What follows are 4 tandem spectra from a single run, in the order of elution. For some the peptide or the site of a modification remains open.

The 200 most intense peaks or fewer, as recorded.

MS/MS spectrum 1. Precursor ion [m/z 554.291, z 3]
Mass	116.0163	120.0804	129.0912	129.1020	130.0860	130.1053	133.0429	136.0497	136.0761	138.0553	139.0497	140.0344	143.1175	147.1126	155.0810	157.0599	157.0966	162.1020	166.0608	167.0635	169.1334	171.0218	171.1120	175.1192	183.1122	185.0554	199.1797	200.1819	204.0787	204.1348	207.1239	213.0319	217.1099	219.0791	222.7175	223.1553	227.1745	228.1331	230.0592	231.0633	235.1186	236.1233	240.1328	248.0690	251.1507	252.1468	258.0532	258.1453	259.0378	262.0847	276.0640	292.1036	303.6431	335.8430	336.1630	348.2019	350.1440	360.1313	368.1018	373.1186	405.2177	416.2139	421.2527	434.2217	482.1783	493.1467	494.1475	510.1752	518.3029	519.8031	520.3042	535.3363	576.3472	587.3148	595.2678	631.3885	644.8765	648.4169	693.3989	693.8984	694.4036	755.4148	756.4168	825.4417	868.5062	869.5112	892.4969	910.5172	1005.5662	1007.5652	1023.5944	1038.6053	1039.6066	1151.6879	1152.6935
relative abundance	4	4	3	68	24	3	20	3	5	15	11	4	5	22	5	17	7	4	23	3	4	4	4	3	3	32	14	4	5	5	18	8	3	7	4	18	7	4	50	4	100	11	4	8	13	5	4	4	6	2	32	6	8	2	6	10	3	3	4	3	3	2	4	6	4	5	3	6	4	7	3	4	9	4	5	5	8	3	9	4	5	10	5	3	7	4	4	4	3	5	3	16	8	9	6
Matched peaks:
y1-18: 129.1020
y1-17: 130.0860
y1-18 13C: 130.1053
a1: 133.0429
y1: 147.1126
a2: 248.0690
b2-18: 258.0532
y2-18: 258.1453
b2: 276.0640
internal PHI: 348.2019
internal DPH: 350.1440
b3: 373.1186
y4-18: 416.2139
internal HIGL: 421.2527
y4: 434.2217
a4: 482.1783
b4: 510.1752
y9^2+: 519.8031
y9^2+ 13C: 520.3042
y10^2+: 576.3472
internal PHIGLL: 631.3885
y11^2+: 644.8765
y12^2+: 693.3989
y12^2+ 13C: 693.8984
y12^2+ 13C2: 694.4036
y6: 755.4148
y6 13C: 756.4168
y7: 868.5062
y7 13C: 869.5112
y9: 1038.6053
y9 13C: 1039.6066
y10: 1151.6879
y10 13C: 1152.6935
Best match: C[+57.0215]DPHIGLLHR[+28.0313]GTEK (confidence 85%)
Chemical formula: C71H117N23O21S

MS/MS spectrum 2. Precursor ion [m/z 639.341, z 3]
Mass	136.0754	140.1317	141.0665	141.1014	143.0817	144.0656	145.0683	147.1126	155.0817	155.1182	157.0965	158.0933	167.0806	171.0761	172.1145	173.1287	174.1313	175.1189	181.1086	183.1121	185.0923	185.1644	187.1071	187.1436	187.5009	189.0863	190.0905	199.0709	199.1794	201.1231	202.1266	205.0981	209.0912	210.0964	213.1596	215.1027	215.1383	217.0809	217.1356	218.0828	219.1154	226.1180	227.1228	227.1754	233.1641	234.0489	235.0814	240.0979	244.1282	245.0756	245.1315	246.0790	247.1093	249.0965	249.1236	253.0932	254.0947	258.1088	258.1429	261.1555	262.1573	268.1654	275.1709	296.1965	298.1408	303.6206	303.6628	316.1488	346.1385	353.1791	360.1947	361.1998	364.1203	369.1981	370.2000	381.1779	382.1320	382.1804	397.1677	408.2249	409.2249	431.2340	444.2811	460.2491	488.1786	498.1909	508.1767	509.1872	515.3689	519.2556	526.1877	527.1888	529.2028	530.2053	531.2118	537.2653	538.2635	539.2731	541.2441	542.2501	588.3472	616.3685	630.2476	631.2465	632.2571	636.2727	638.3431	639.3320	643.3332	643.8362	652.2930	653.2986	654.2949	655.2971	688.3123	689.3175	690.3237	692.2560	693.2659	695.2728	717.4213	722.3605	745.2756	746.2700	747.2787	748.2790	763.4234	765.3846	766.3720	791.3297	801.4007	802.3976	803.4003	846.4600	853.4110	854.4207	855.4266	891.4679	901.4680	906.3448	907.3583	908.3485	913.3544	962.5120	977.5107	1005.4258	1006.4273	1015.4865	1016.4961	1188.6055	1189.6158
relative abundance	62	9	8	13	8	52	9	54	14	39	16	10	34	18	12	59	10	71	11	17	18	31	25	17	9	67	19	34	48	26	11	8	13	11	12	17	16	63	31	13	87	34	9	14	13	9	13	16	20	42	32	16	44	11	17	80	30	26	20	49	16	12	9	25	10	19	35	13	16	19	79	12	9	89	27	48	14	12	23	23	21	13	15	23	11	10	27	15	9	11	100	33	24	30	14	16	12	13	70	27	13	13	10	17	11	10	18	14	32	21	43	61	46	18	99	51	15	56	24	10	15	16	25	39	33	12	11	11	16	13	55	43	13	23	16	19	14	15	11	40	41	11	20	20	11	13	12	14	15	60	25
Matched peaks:
y1-17: 158.0933
y1: 175.1189
b2-64: 183.1121
a2: 219.1154
b2: 247.1093
b3-64: 296.1965
b3: 360.1947
b3 13C: 361.1998
y4: 431.2340
y9-18^2+: 537.2653
y11^2+: 643.3332
y11^2+ 13C: 643.8362
y13^2+: 722.3605
y6: 763.4234
y7: 891.4679
y8: 962.5120
y10: 1188.6055
y10 13C: 1189.6158
Best match: M[+15.9949]VIITGPPEAQFK[+57.0215]AQGR (confidence 40%)

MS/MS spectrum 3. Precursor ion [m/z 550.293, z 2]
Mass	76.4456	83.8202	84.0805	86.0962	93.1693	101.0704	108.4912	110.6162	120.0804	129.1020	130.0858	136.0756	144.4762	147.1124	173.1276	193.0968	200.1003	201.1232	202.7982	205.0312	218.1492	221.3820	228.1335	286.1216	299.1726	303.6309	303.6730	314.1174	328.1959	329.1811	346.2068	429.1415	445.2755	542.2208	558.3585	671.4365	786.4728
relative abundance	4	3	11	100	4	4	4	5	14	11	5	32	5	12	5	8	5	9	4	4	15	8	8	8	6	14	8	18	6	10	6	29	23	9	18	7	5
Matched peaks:
immonium K-17: 84.0805
immonium L/I: 86.0962
immonium Q: 101.0704
y1-18: 129.1020
y1-17: 130.0858
y1: 147.1124
internal QA: 200.1003
y2-17: 201.1232
y2: 218.1492
internal VQ: 228.1335
a3: 286.1216
internal VQA: 299.1726
b3: 314.1174
y3-18: 328.1959
y3-17: 329.1811
y3: 346.2068
b4: 429.1415
y4: 445.2755
b5: 542.2208
y5: 558.3585
y6: 671.4365
y7: 786.4728
Best match: C[+39.9949]GLDLIVQAK (confidence 70%)

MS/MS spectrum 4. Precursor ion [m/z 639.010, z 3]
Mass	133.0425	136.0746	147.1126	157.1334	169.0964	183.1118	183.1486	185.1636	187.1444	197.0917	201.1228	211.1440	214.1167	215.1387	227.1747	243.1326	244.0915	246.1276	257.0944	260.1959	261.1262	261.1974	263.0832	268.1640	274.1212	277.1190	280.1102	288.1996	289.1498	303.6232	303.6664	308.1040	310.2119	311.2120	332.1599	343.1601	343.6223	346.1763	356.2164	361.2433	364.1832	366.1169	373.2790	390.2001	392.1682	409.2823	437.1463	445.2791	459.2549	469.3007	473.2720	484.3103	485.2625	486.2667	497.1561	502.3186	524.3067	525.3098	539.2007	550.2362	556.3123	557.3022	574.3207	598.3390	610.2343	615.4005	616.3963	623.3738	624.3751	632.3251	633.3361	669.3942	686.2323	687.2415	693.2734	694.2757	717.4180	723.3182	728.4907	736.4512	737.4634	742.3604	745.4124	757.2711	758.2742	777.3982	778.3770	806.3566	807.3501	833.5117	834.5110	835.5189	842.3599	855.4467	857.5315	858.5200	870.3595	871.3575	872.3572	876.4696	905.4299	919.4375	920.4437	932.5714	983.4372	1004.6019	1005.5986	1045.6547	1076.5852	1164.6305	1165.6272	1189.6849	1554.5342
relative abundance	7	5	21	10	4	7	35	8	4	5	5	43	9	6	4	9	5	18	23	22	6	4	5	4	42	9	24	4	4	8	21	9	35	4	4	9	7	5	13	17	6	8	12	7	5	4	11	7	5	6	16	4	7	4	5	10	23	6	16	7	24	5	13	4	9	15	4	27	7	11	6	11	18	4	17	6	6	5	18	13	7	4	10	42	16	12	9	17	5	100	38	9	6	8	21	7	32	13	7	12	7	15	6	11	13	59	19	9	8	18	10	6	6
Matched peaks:
immonium Y: 136.0746
y1: 147.1126
y2: 260.1959
y2 13C: 261.1974
b2: 277.1190
internal LVP: 310.2119
internal LVP 13C: 311.2120
internal M[+15.9949]AL: 332.1599
internal VYT-18: 346.1763
y3: 361.2433
internal VYT: 364.1832
internal VPLV: 409.2823
internal PLVY: 473.2720
y4: 524.3067
y4 13C: 525.3098
b4: 539.2007
internal PLVYT: 574.3207
y11^2+: 615.4005
y5: 623.3738
y5 13C: 624.3751
b5: 686.2323
b5 13C: 687.2415
b6-64: 693.2734
b6-64 13C: 694.2757
y6: 736.4512
b6: 757.2711
b6 13C: 758.2742
b7-64: 806.3566
y7: 833.5117
y7 13C: 834.5110
y7 13C2: 835.5189
a7: 842.3599
b7: 870.3595
b7 13C: 871.3575
b7 13C2: 872.3572
b8-64: 919.4375
b8-64 13C: 920.4437
y8: 932.5714
b8: 983.4372
y9: 1045.6547
Best match: M[+31.9898]LMMM[+15.9949]ALLVPLVYTIK (confidence 65%); alternatively MLMM[+31.9898]M[+15.9949]ALLVPLVYTIK (confidence 10%); alternatively MLM[+31.9898]MM[+15.9949]ALLVPLVYTIK (confidence 5%)

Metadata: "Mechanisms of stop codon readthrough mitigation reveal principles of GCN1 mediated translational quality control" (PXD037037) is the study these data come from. The study covers Caenorhabditis elegans and Homo sapiens. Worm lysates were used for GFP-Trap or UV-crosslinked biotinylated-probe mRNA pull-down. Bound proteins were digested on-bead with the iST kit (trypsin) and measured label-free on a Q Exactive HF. Peptides were produced with trypsin as the protease. Fragmentation: HCD; instrument: Q Exactive HF.